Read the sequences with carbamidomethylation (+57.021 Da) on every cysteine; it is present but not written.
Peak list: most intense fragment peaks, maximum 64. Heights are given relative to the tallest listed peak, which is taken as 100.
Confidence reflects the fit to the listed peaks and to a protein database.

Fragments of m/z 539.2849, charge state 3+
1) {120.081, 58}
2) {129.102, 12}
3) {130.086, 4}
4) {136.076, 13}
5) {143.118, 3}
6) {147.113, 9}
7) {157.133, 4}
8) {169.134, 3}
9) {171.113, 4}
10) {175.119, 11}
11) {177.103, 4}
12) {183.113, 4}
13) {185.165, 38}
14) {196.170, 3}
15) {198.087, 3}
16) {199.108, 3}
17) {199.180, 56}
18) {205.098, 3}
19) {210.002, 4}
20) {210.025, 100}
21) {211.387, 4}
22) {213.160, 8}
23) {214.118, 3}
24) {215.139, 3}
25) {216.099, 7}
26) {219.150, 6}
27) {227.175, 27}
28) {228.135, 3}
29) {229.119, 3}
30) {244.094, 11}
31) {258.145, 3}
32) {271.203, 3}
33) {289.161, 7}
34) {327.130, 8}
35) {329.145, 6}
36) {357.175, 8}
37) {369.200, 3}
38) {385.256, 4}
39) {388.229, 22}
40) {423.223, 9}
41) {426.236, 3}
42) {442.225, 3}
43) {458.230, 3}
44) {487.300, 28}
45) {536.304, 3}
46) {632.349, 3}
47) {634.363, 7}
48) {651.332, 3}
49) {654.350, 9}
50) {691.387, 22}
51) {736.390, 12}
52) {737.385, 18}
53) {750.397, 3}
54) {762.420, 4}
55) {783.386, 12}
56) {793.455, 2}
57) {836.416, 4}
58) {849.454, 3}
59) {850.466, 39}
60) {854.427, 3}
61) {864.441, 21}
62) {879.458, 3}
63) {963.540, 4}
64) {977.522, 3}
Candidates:
1) TPVQVEEAAGFVVNR (confidence 99%)
Molecular formula: C71H114N20O23; Calculated mass: 1614.8366 Da; Error: -2.3 ppm; Observed mass: 1614.833 Da
Annotated peaks:
120.081 → Imm-F
171.113 → a2
175.119 → y1
199.108 → b2
289.161 → y2
329.145 → internal EAAG
357.175 → internal QVE
388.229 → y3
426.236 → b4
487.300 → y4
634.363 → y5
651.332 → y12-NH3²⁺
654.350 → b6
691.387 → y6
762.420 → y7
783.386 → b7
836.416 → b8-H2O
854.427 → b8

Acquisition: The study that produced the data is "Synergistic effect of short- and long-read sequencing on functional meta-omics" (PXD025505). The sample: organism: human gut metagenome; material: feces; clinical group: healthy; extract: protein fraction from sequential DNA/RNA/protein extraction, in-gel tryptic digest. Digestion: trypsin. Mass spectrometer used: Q Exactive HF.